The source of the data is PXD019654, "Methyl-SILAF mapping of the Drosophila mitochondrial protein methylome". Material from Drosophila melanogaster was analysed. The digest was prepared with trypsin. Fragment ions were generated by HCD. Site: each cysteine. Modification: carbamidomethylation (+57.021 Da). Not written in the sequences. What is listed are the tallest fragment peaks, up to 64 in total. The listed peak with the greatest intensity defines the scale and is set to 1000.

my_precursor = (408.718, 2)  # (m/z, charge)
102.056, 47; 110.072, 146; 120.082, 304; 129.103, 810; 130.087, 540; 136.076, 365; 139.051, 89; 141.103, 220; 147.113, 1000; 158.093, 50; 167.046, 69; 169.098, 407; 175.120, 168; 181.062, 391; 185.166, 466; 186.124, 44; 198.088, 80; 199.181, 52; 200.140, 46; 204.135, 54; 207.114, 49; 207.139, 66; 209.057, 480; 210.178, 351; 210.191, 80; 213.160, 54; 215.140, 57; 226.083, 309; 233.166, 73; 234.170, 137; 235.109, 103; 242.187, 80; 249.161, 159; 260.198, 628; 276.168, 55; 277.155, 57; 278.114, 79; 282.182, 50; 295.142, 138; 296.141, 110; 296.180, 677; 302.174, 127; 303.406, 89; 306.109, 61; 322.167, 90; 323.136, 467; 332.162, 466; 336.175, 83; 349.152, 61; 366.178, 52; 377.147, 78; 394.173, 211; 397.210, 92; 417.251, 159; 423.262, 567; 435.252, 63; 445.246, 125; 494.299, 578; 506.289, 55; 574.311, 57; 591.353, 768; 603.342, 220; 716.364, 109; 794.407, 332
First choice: (pyro)-QNPAYLK (near certain)
Modifications: cyclisation to pyroglutamate on the N-terminus
Calculated monoisotopic mass: 815.4178 Da
Intensity explained: 67%
Backbone bonds with an ion: 5 of 6
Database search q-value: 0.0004
Order not shown by the fragments: Q1-N2
Explained peaks: 129.103 y1-H2O; 130.087 y1-NH3; 136.076 imm(Y); 141.103 internal PA-CO; 147.113 y1; 169.098 internal PA; 198.088 a2; 207.114 internal AY-CO; 209.057 b2-NH3; 226.083 b2; 235.109 internal AY; 242.187 y2-H2O; 249.161 internal YL-CO; 260.198 y2; 277.155 internal YL; 295.142 a3; 296.180 y5^2; 306.109 b3-NH3; 323.136 b3; 332.162 internal PAY; 366.178 a4; 377.147 b4-NH3; 394.173 b4; 423.262 y3; 445.246 internal PAYL; 494.299 y4; 591.353 y5